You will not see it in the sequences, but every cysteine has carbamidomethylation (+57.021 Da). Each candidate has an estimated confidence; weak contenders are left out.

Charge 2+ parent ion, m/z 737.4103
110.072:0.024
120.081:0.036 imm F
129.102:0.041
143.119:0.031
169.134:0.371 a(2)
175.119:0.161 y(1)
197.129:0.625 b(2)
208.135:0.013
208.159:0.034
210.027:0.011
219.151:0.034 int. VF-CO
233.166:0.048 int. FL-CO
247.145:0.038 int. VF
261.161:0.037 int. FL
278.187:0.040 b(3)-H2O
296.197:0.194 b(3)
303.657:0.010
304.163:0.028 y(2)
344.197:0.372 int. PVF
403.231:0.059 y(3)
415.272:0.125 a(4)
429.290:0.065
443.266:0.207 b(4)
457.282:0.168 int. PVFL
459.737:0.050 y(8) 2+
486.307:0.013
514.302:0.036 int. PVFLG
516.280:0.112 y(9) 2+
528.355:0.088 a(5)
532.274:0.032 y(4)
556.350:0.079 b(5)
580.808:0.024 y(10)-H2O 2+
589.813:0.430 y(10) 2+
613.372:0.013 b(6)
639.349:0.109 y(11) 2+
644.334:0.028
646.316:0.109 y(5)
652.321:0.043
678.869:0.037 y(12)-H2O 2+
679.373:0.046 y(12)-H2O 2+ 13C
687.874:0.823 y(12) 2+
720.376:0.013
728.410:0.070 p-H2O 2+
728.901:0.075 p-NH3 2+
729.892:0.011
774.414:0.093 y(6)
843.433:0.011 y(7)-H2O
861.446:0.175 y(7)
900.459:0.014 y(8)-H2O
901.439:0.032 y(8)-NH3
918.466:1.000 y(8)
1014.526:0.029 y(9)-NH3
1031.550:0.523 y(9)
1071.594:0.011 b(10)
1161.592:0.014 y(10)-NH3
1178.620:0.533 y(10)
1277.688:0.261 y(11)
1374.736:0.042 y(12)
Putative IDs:
#1 VPVFLGSKNEVER 0.99
Modified residues: none; Molecular formula: C66H108N18O20; Backbone bonds with an ion: 12 of 12; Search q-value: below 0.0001; Measured neutral mass: 1472.806 Da

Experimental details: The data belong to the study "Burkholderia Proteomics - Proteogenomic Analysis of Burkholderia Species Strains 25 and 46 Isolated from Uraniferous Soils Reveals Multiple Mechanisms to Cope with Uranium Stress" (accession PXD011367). The sample derives from Burkholderia sp. H5.7(2011). Conditions of this sample: strain: SRS-46; genome: SAMN08567954; material: cells; treatment: untreated (no uranium); dose: 0 µM uranium; time: 1 day; medium: 4 M medium with 0.04% yeast extract. Enzyme: trypsin. Run on Q Exactive.